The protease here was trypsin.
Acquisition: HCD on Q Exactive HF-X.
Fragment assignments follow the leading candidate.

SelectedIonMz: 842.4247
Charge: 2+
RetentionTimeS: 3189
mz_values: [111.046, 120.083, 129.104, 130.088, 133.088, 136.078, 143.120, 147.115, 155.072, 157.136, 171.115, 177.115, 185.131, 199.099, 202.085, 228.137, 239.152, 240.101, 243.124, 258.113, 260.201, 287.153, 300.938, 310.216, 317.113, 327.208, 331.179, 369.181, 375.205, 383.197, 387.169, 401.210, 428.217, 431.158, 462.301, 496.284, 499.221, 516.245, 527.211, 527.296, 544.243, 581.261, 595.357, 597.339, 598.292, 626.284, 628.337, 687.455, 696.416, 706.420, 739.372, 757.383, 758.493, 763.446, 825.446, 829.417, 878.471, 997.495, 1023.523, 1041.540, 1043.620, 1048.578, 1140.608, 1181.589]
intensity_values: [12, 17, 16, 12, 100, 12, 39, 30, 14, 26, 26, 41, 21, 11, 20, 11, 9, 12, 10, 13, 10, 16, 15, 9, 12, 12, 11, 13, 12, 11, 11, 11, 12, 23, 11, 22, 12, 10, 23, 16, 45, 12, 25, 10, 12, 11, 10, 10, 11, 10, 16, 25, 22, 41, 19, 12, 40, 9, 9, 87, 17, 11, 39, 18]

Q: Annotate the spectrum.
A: immonium F (120.083), y1-H2O+ (129.104), y1-NH3+ (130.088), immonium Y (136.078), y1+ (147.115), b2+ (202.085), b3+ (317.113), internal NLV (327.208), b4+ (431.158), y4+ (462.301), a5+ (516.245), b5-NH3+ (527.211), b5+ (544.243), b6-NH3+ (626.284), y6+ (706.420), y7+ (763.446), y8+ (878.471), y9-H2O+ (1023.523), y9+ (1041.540), y10+ (1140.608)

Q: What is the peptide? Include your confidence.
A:
1. NSDNLVYN[+0.9840]GPFTLTK (confidence 98%)

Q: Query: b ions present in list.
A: b2, b3, b4 and b5.